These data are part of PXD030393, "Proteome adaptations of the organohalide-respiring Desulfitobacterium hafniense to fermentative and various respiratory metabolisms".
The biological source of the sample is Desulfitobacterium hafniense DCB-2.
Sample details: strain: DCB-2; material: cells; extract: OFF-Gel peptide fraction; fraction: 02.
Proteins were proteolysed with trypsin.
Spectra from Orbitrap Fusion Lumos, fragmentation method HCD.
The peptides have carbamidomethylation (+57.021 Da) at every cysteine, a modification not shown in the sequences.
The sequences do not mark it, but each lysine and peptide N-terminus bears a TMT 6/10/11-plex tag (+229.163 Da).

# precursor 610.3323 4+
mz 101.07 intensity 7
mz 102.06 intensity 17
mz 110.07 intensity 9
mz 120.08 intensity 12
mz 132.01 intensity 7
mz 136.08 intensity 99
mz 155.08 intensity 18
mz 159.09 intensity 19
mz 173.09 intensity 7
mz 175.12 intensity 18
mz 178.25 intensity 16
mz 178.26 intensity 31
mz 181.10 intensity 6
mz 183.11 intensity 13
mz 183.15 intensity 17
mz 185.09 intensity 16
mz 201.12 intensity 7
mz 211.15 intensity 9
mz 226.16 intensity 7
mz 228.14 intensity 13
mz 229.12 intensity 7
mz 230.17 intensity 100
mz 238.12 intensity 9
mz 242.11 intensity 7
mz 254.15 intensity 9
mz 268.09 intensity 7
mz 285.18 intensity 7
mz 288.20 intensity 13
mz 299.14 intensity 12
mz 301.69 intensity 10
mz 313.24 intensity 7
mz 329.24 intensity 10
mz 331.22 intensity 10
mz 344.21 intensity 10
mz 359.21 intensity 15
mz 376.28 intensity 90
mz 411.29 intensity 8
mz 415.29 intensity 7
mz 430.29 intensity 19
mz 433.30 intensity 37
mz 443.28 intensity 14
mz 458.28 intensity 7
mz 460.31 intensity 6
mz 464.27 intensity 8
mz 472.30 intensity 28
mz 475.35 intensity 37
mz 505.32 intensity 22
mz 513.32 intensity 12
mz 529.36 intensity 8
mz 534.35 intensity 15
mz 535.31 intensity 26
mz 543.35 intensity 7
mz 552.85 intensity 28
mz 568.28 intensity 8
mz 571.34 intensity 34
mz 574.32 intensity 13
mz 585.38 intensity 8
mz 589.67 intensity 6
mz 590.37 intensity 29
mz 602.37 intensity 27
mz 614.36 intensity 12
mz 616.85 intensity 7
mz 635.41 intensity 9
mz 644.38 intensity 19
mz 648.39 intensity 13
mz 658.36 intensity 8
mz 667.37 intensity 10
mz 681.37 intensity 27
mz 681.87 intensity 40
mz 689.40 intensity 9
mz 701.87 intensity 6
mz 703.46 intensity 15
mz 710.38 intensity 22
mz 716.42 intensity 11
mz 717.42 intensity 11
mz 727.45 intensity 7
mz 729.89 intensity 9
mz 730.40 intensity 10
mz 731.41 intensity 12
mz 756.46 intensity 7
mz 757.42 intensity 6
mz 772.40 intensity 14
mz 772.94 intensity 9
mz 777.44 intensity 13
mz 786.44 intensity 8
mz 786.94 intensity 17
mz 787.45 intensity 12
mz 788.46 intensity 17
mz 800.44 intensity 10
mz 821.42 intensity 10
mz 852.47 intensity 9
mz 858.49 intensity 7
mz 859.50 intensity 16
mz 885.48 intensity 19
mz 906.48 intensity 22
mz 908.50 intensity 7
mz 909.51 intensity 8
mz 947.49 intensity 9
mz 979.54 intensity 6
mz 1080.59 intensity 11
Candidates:
- SFALEEIGNTPYRPEEK [98%]
Modified residues: only the fixed ones; Theoretical neutral mass: 2437.2895 Da; Share of listed intensity explained: 33%; Bond coverage: 11 of 16; Species: Desulfitobacterium hafniense; Stretches of unproven order: S1-F2, N9-T10, P11-R13, P14-E15
Annotated peaks: intact tag 230.17, immonium Y 136.08, y1 376.28, y9++ 681.87, b3 535.31, y2 505.32, y10++ 710.38, b6 906.48, immonium E 102.06, y7++ 574.32, b5 777.44, b4 648.39, immonium F 120.08, y4 731.41, b2 464.27, y10-NH3++ 701.87